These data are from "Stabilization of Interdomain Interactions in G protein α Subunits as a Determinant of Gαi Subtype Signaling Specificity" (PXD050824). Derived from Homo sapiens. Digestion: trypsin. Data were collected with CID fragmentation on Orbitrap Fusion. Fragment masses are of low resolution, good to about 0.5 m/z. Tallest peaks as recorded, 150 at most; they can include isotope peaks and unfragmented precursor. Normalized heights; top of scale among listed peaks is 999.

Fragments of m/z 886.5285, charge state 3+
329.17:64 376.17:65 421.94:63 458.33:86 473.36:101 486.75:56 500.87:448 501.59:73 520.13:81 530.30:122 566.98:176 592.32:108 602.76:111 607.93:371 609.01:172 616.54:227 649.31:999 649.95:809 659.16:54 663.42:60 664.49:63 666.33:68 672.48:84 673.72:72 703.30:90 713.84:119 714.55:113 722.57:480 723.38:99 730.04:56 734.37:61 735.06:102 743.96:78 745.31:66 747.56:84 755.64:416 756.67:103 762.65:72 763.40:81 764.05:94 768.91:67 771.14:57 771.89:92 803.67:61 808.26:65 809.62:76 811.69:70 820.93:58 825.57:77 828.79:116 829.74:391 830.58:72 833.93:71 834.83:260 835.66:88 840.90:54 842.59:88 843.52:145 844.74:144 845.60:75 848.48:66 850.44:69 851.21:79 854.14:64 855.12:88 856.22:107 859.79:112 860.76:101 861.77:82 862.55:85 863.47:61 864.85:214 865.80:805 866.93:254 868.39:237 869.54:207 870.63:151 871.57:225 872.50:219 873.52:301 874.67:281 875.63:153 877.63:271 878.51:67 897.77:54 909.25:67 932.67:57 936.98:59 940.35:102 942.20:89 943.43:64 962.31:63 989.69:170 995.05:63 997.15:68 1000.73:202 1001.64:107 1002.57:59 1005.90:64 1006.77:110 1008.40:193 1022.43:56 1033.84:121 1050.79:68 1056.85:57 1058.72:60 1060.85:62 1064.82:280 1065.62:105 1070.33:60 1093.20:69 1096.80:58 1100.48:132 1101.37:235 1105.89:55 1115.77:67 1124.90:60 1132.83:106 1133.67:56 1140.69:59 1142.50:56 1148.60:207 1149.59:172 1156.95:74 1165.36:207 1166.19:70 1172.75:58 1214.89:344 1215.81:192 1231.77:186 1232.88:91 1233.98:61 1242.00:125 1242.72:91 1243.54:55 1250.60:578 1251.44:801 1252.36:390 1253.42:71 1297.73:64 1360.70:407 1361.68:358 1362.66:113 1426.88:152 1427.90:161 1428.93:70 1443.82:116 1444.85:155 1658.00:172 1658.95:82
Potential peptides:
* [TMT6plex]-VEGEMK[TMT6plex]VPDVDIK[TMT6plex]GPK[TMT6plex] (firm, 99%)
Formula: C108[13C]16H209N23[15N]4O33S; Calculated mass: 2656.5645 Da; Error: -0.3 ppm; Share of listed intensity explained: 24%; Bond coverage: 11 of 15; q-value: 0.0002; Source protein: Neuroblast differentiation-associated protein AHNAK (AHNAK, Q09666); Organism: Homo sapiens; Residues the ladder does not order: G3-M5, P8-D9, I12-K13
Annotation: 376.17 [y1+], 473.36 [y2+], 530.30 [y3+], 1000.73 [y5+], 500.87 [y5++], 1115.77 [y6+], 1214.89 [y7+], 607.93 [y7++], 1426.88 [y9+], 942.20 [y11++], 1165.36 [y15++], 329.17 [b1+], 458.33 [b2+], 566.98 [b6++], 1231.77 [b7+], 616.54 [b7++], 1443.82 [b9+], 722.57 [b9++], 771.89 [b10++], 1658.00 [b11+], 829.74 [b11++], 1064.82 [b13++], 1093.20 [b14++], 1132.83 [b6+ or b15-H2O++], 1001.64 [y5+ isotope], 1215.81 [y7+ isotope], 1232.88 [b7+ isotope], 1427.90 [y9+ isotope], 1658.95 [b11+ isotope]